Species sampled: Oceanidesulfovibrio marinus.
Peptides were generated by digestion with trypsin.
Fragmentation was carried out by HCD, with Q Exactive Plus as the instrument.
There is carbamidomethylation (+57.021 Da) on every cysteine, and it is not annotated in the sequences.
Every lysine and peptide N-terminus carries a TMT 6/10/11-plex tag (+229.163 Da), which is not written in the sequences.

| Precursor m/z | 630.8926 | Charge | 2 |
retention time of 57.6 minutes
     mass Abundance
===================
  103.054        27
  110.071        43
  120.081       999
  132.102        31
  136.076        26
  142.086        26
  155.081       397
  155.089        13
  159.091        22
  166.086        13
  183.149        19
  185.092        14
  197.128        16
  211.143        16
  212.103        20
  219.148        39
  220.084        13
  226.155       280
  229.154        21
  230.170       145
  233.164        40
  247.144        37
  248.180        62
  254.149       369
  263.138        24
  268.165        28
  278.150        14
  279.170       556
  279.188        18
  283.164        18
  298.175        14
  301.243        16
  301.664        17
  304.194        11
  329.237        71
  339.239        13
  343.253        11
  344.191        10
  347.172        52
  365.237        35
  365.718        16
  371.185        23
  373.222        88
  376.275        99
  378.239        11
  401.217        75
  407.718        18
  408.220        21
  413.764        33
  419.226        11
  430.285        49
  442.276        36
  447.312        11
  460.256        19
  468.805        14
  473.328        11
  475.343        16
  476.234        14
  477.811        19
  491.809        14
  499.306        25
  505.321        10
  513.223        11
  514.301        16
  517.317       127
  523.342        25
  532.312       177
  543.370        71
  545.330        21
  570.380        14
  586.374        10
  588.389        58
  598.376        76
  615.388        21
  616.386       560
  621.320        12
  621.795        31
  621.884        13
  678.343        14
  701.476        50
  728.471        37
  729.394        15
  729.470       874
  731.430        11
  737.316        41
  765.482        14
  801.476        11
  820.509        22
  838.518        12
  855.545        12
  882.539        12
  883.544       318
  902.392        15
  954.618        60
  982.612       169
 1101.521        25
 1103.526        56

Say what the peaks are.
* 132.102 = y1
* 279.170 = y2
* 378.239 = y3
* 532.312 = y5
* 329.237 = b1
* 430.285 = b2
* 517.317 = b3
* 616.386 = b4
* 729.470 = b5
* 883.544 = b7
* 982.612 = b8
* 499.306 = b3-H2O
* 598.376 = b4-H2O
* 301.243 = a1
* 588.389 = a4
* 701.476 = a5
* 855.545 = a7
* 954.618 = a8
* 621.884 = parent-H2O^2
* 155.081 = internal-PG
* 183.149 = internal-LP-CO
* 211.143 = internal-LP
* 219.148 = internal-VF-CO
* 247.144 = internal-VF
* 254.149 = internal-PGV
* 268.165 = internal-LPG
* 401.217 = internal-PGVF
* 120.081 = Imm-F
* 230.170 = tag ion

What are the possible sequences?
  VTSVLPGVFL - secure

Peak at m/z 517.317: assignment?
The identity of the m/z 517.317 peak is b3: the first 3 residues (VTS), charge 1+.